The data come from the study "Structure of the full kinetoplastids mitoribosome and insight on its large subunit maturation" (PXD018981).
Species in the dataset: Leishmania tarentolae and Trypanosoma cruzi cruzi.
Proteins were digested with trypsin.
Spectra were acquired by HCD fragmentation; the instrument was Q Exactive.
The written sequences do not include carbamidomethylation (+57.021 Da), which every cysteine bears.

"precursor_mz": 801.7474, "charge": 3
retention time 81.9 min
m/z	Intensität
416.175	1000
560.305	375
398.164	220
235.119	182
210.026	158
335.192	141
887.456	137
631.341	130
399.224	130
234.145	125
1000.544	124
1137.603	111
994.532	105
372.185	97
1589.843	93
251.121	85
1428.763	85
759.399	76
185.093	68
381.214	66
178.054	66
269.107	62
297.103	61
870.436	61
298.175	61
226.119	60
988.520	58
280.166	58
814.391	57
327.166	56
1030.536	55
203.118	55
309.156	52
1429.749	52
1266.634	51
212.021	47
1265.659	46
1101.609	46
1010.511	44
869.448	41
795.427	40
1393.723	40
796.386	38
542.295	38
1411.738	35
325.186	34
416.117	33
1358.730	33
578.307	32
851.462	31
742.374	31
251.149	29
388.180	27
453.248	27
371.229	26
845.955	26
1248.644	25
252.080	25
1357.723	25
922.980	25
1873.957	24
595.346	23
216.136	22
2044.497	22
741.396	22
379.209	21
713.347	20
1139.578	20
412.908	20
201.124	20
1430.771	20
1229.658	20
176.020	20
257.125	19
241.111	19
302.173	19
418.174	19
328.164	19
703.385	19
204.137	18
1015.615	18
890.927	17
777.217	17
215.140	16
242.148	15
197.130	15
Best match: FMHPSLTPVQQHLQQAPQTSK
How sure: 99%
Modifications: none; Calculated mass: 2402.2165 Da; Share of listed intensity explained: 76%; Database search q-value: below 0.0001; Protein match: Uncharacterized protein (LtaPh_2009600, A0A640KKF8); Species: Leishmania tarentolae; Measured neutral mass: 2402.220 Da
Explained peaks:
y2 +SK	234.145
y3 +T	335.192
y5 +PQ	560.305
y6 +A	631.341
y7 +Q	759.399
y8 +Q	887.456
y9 +L	1000.544
y10 +H	1137.603
y11 +Q	1265.659
y12 +Q	1393.723
y14 +PV	1589.843
y14 2+	795.427
y15 2+ +T	845.955
y18 2+ +PSL	994.532
b3 +FMH	416.175
b6 +PSL	713.347
b7 +T	814.391
b9 +PV	1010.511
b11 +QQ	1266.634
y2-H2O	216.136
y5-H2O	542.295
y7-H2O	741.396
y7-NH3	742.374
y8-H2O	869.448
y8-NH3	870.436
b3-H2O	398.164
b7-H2O	796.386
a2	251.121
a3	388.180
int(PS)	185.093
int(PV)	197.130
int(SL)	201.124
int(LT)	215.140
int(PQ)	226.119
int(HP)	235.119
int(MH-CO)	241.111
int(LQ)	242.148
int(HL)	251.149
int(QQ)	257.125
int(MH)	269.107
int(PSL-H2O)	280.166
int(PSL)	298.175
int(SLT)	302.173
int(PQT-H2O)	309.156
int(PVQ)	325.186
int(PQT)	327.166
int(QQA)	328.164
int(QHL)	379.209
int(PSLT)	399.224
int(PVQQ)	453.248
int(PSLTPV)	595.346
int(PVQQHL)	703.385